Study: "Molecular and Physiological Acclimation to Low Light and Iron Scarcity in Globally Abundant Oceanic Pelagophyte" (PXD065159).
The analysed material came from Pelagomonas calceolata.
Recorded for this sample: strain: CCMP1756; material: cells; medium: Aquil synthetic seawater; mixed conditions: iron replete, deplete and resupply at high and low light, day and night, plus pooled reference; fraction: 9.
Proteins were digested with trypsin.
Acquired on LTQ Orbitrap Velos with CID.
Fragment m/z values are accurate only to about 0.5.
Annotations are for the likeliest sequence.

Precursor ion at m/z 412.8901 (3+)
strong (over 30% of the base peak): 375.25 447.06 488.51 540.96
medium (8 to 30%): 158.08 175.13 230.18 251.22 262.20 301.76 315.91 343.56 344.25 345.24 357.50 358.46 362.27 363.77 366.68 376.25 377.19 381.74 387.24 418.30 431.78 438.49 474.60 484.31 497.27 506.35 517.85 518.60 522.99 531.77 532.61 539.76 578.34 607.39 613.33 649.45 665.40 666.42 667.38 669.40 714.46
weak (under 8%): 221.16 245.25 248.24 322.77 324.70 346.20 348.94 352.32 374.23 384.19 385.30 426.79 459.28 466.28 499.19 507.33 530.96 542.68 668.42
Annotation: 175.13 -> y1, 251.22 -> b2++, 262.20 -> y2, 315.91 -> b3++, 345.24 -> b1, 375.25 -> y3, 376.25 -> y3 isotope, 431.78 -> b5++, 447.06 -> y7++, 484.31 -> b2-NH3, 488.51 -> b6++, 506.35 -> y4, 507.33 -> y4 isotope, 522.99 -> b7-H2O++, 531.77 -> b7++, 607.39 -> y5, 613.33 -> b3-NH3
Possible peptides:
#1 (tmt)-DRETMISR (prob. 0.99)
Modified residues: a TMT 6/10/11-plex tag on the N-terminus | Molecular formula: C47[13C]4H90N15[15N]O17S | Mass error: -0.8 ppm | Intensity explained: 41% | From protein: RRM domain-containing protein (PECAL_6P02680, A0A8J2SWG8) | Protein positions: 224-231 | Organism: Pelagomonas calceolata | Neutral mass: 1235.648 Da | Residues the ladder does not order: none